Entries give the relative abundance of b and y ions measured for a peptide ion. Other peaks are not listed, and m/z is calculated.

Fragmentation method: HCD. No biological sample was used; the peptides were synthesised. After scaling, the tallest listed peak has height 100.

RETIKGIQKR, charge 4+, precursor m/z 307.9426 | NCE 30
- 175.119 90.0 y1
- 286.151 70.0 b2
- 301.193 18.0 y5++
- 303.214 64.0 y2
- 352.217 12.0 b9+++
- 365.240 36.0 y6++
- 387.199 100.0 b3
- 399.745 10.0 b7++
- 431.272 57.0 y3
- 500.283 37.0 b4
- 544.357 12.0 y4
- 601.378 84.0 y5
- 628.378 23.0 b5
- 685.399 18.0 b6
- 729.473 7.0 y6

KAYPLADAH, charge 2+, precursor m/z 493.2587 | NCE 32
- 156.077 71.4 y1
- 200.139 14.3 b2
- 227.114 41.1 y2
- 312.161 21.4 y6++
- 342.141 19.6 y3
- 363.203 25.0 b3
- 393.693 5.4 y7++
- 413.178 26.8 y4
- 526.262 17.9 y5
- 573.340 7.1 b5
- 623.315 100.0 y6
- 759.404 8.9 b7
- 786.378 28.6 y7
- 830.441 7.1 b8
- 857.415 12.5 y8

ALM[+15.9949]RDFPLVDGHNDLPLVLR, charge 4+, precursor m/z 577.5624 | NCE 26
- 175.119 7.0 y1
- 185.128 8.0 b2
- 288.203 9.0 y2
- 299.208 54.0 y5++
- 302.150 3.0 b5++
- 375.684 15.0 b6++
- 387.271 27.0 y3
- 424.210 51.0 b7++
- 480.752 13.0 b8++
- 500.355 26.0 y4
- 519.963 38.0 y14+++
- 530.286 5.0 b9++
- 533.252 10.0 b14+++
- 538.814 6.0 y9++
- 567.325 16.0 y10++
- 597.408 86.0 y5
- 603.292 13.0 b5
- 624.838 41.0 y11++
- 659.362 3.0 y17+++
- 674.373 100.0 y12++
- 684.840 2.0 b12++
- 708.374 35.0 y18+++
- 710.492 6.0 y6
- 730.915 48.0 y13++
- 741.862 3.0 b13++
- 746.068 4.0 y19+++
- 750.360 71.0 b6
- 779.441 61.0 y14++
- 799.375 62.0 b14++
- 825.519 6.0 y7
- 847.413 4.0 b7
- 852.975 1.0 y15++
- 855.917 40.0 b15++
- 939.562 12.0 y8
- 960.497 13.0 b8
- 960.985 4.0 b17++
- 1059.566 2.0 b9
- 1174.593 1.0 b10